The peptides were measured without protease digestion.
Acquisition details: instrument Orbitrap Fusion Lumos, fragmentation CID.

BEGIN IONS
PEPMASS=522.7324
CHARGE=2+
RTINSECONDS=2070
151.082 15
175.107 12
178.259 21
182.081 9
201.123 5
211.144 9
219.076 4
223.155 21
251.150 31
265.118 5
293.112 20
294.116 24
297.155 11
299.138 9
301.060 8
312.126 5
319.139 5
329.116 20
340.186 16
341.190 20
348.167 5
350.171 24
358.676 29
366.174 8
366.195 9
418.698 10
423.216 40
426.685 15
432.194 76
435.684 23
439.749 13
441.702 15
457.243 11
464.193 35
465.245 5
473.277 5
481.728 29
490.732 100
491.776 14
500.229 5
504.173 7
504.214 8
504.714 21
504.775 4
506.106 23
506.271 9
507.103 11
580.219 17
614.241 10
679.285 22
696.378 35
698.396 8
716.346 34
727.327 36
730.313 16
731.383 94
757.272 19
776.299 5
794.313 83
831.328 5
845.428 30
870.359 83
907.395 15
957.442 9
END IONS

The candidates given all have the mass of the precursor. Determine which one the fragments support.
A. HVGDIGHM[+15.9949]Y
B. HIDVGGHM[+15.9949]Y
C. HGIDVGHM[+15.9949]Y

B, HIDVGGHM[+15.9949]Y. Ion types: b and y; matched: 6 for A, 12 for B and 6 for C.

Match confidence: 99%
Assignments: 490.732 is precursor-CH4SO++, 794.313 is y7, 432.194 is b8++, 716.346 is b7, 251.150 is b2, 358.676 is b7++, 679.285 is y6, 223.155 is a2, 329.116 is y2, 580.219 is y5, 730.313 is y7-CH4SO, 907.395 is y8, 182.081 is y1, 366.174 is b3, 348.167 is b3-H2O, 265.118 is y2-CH4SO, 776.299 is y7-H2O, 465.245 is b4